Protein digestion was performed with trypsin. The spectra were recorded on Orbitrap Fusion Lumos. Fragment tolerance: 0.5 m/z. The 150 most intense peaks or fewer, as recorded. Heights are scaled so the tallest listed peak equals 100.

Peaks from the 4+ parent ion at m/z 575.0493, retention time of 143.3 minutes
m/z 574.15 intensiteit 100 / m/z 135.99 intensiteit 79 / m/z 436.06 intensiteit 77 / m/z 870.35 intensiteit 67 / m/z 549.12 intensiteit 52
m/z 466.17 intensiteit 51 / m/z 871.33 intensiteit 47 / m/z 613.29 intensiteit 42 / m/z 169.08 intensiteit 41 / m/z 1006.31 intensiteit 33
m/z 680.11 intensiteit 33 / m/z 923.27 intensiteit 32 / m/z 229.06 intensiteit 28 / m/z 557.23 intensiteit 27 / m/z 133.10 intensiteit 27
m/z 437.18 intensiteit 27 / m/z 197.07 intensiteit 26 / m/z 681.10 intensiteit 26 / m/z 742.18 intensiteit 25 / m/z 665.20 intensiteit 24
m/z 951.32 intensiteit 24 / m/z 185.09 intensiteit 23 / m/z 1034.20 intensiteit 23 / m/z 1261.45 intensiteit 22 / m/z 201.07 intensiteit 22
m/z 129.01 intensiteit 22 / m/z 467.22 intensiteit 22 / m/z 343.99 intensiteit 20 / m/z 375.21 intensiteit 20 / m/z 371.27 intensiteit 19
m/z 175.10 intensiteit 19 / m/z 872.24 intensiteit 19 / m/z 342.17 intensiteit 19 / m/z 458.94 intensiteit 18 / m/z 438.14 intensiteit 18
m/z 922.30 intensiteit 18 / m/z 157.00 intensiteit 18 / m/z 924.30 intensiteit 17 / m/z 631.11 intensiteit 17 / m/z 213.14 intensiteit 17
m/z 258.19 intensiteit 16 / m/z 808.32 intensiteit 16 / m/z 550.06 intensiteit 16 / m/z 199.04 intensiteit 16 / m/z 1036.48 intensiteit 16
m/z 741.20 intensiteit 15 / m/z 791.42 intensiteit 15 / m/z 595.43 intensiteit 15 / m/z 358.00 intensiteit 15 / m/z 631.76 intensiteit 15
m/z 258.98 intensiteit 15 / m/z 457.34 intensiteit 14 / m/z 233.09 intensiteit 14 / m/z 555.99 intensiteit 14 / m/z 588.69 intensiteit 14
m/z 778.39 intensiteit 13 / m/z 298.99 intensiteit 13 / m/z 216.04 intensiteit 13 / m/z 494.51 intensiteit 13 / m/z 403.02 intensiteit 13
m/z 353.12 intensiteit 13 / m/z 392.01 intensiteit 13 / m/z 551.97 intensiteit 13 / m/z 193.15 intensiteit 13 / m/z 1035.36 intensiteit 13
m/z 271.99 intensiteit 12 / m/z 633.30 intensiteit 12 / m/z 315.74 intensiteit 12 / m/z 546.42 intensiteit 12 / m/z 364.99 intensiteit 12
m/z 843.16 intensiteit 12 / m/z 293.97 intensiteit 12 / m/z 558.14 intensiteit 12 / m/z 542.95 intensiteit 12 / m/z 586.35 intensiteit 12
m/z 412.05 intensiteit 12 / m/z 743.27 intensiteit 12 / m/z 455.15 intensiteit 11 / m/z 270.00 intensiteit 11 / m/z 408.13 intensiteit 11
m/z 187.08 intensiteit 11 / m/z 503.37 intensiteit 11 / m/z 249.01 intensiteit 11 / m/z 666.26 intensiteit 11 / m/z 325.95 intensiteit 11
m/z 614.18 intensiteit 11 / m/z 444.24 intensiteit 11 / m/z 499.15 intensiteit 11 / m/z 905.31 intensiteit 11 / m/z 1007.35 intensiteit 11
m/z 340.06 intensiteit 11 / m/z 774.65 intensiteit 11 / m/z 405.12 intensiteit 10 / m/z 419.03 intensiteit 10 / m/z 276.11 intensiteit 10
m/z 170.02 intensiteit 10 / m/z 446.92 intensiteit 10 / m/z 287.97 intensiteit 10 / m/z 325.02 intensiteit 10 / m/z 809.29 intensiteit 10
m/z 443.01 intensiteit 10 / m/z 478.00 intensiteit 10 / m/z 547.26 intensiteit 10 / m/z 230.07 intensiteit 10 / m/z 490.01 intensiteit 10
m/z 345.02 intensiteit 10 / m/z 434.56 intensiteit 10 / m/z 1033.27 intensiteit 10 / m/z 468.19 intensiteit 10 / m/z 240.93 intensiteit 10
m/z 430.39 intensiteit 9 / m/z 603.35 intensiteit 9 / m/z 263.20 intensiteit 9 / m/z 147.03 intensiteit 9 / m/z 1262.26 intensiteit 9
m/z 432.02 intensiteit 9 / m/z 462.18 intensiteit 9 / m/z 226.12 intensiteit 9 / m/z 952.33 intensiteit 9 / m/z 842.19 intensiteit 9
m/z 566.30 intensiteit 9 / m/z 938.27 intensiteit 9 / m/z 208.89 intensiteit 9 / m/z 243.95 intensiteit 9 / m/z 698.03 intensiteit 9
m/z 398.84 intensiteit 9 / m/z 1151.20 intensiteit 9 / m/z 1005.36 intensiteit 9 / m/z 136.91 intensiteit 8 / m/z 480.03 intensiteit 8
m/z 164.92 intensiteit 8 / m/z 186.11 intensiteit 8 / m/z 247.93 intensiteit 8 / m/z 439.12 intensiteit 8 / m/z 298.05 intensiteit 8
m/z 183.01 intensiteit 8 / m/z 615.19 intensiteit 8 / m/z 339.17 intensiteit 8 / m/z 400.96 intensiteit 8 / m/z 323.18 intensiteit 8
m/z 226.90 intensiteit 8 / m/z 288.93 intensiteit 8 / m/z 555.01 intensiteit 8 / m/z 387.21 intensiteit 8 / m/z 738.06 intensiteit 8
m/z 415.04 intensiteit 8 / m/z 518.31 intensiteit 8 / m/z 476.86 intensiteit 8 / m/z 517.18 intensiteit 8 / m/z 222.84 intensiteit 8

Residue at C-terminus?
Arginine, R.

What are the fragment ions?
- y3, 436.06
- y4, 549.12
- y5, 680.11
- y6, 808.32
- y7, 923.27
- b3, 353.12
- b4, 466.17
- b5, 613.29
- b6, 741.20
- b7, 870.35
- b10, 1261.45
- y1-H2O, 157.00
- y2-NH3, 271.99
- y3-NH3, 419.03
- y7-H2O, 905.31
- Y immonium, 135.99
- y3+i, 437.18
- b4+i, 467.22
- y4+i, 550.06
- b5+i, 614.18
- b7+i, 871.33
- y7+i, 924.30
- b10+i, 1262.26

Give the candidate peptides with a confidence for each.
RPVLFQEYLDIDQMIFNR
Posterior probability: 99%

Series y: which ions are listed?
y3, y4, y5, y6 and y7.

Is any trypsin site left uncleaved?
No site was missed.